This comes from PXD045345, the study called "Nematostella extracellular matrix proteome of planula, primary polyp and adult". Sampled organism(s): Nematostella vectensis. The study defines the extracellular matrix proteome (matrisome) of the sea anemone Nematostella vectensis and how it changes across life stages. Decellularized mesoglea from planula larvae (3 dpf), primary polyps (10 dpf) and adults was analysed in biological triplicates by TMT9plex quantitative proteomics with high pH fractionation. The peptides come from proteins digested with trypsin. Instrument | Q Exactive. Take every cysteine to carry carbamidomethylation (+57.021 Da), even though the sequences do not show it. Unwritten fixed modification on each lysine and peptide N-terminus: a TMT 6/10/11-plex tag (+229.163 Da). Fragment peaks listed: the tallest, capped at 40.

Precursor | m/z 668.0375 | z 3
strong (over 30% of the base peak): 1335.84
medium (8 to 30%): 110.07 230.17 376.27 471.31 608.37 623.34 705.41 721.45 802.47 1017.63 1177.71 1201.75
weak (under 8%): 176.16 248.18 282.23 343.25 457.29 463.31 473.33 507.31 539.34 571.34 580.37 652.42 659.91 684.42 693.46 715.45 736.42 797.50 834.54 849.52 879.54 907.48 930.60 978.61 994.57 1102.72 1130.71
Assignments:
imm. H: 110.07
tag ion: 230.17
b1: 343.25
y1: 376.27
y2: 463.31
b2: 471.31
a3: 580.37
b3: 608.37
y3: 623.34
a4: 693.46
b4: 721.45
y4: 736.42
b5: 834.54
y6: 907.48
b6: 994.57
Candidate: IQHILCTGNLCSK (0.99)
PTMs: only the fixed ones
Theoretical neutral mass: 2001.0905 Da
Mass error: +0.1 ppm
Explained intensity: 37%
Protein match: Vacuolar protein sorting-associated protein 29 (NEMVEDRAFT_v1g182326, A7RV73)
Protein positions: 31-43
Observed mass: 2001.091 Da